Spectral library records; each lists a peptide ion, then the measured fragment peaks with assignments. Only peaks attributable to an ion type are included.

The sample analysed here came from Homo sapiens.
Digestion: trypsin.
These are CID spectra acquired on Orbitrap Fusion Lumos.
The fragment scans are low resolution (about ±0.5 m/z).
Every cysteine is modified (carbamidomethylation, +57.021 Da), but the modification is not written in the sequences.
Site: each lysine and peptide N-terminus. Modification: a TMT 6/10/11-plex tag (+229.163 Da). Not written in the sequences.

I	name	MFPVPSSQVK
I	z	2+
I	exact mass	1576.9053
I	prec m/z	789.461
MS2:
	1070.7|10000 y8
	874.5|8647 y6
	508.3|6094 b2
	704.4|5356 b4
	1217.7|3162 y9
	361.2|3159 b1
	376.3|2358 y1
	480.3|1851 a2
	690.5|1703 y4
	676.4|1653 a4
	780.6|1576 precursor-H2O++
	1202.7|1217 b9
	333.2|928 a1
	609.4|920 y9++
	687.4|767 b4-NH3
	605.4|692 b3
	1071.7|653 y8 isotope
	1103.6|644 b8
	973.6|637 y7
	475.3|633 y2
	777.5|595 y5
	875.5|580 y6 isotope
	888.5|473 b6
	1218.7|350 y9 isotope
	437.8|326 y6++
	1104.8|302 b8 isotope
	705.3|297 b4 isotope
Confidence: 0.99

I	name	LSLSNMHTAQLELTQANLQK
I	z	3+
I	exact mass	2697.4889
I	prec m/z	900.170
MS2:
	778.3|10000 b12++
	834.9|8315 b13++
	949.4|5171 b15++
	657.1|4980 b10++
	731.6|4341 y4
	1042.0|4231 b17++
	802.6|4204 y5
	1031.7|3542 y7
	930.6|2449 y6
	1032.7|2439 y7 isotope
	504.4|2202 y2
	984.5|1931 b16++
	713.5|1925 b11++ or y4-H2O
	1273.8|1868 y9
	376.3|1830 y1
	803.6|1730 y5 isotope
	1144.7|1646 y8
	732.6|1580 y4 isotope
	617.5|1509 y3
	1274.8|1450 y9 isotope
	931.7|1429 y6 isotope
	557.6|1256 b8++
	1145.7|1228 y8 isotope
	884.9|974 b14++
	1386.8|738 y10
	507.1|727 b7++
	913.6|710 y6-NH3
	1012.7|710 b7
	1162.1|656 b19++
	618.4|647 y3 isotope
	505.4|601 y2 isotope
	1256.8|547 y9-NH3
Confidence: 0.99

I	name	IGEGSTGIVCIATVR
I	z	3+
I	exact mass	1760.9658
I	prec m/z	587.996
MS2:
	694.5|10000 b12++
	375.3|5698 y3
	522.4|3674 b9++
	659.0|3518 b11++
	719.4|3337 y6
	785.6|3059 b14-H2O++
	472.8|3005 b8++
	818.5|2571 y7
	446.3|2081 y4
	831.5|1973 b7
	944.5|1965 b8
	409.8|1698 y7++
	745.0|1571 b13++
	602.4|1250 b10++
	559.4|1182 y5
	407.3|833 b7-H2O++
	1043.6|782 b9
	360.3|726 y6++
	376.3|708 y3 isotope
	274.2|549 y2
	720.3|459 y6 isotope
	774.4|458 b6
	736.0|427 b13-H2O++
	794.5|411 b14++
	494.9|355 y9++
	673.4|338 b5
	819.5|338 y7 isotope
	428.3|333 y4-H2O
	513.4|296 b9-H2O++
	685.5|295 b12-H2O++
	541.4|289 y5-H2O
	416.2|286 b7++
	945.5|262 b8 isotope
	529.4|250 b3
	649.9|243 b11-H2O++
	466.5|240 y8++
	447.3|223 y4 isotope
	175.1|210 y1
	560.3|204 y5 isotope
	343.2|198 b1
	1203.7|197 b10
Confidence: 0.99

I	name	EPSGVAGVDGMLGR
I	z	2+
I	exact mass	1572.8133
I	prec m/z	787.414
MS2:
	1215.7|10000 y13
	533.3|8804 y5
	1041.6|8042 b9
	359.2|3391 b1
	331.2|1284 a1
	770.5|1157 b6
	699.4|1142 b5
	875.5|1099 y9
	778.5|863 precursor-H2O++
	804.4|698 y8
	1031.6|608 y11
	926.5|598 b8
	827.5|584 b7
	1229.6|562 b11
	600.3|443 b4
	1399.7|426 b13
	671.4|422 a5
	648.4|383 y6
	1098.6|349 b10
	1118.6|336 y12
	534.2|308 y5 isotope
	1197.6|300 y13-H2O
	608.4|296 y13++
	1342.7|283 b12
	328.2|240 y3-NH3
	974.6|228 y10
	543.3|209 b3
	1023.6|154 b9-H2O
Confidence: 0.99

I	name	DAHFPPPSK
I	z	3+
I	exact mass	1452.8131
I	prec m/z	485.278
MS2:
	377.8|10000 y5++
	700.4|4854 b4
	399.3|1268 b5++
	350.7|1218 b4++
	657.4|1171 y4
	329.3|881 y4++
	560.3|778 y3
	553.3|685 b3
	451.3|627 y6++
	479.3|593 precursor-H2O+++
	754.5|381 y5
	280.7|361 y3++
	701.4|251 b4 isotope
	277.2|235 b3++
Confidence: 0.99

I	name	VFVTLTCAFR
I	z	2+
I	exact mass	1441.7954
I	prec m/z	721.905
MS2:
	476.4|10000 b2
	329.3|9410 b1
	1114.7|9208 y9
	575.4|8429 b3
	868.5|7553 y7
	301.3|6281 a1
	967.6|5101 y8
	789.6|3896 b5
	676.4|3498 b4
	376.2|3182 y3-NH3
	654.2|3037 y5
	890.5|3018 b6
	767.5|2628 y6
	637.4|2483 y5-NH3
	553.2|2300 y4
	658.4|1906 b4-H2O
Confidence: 0.99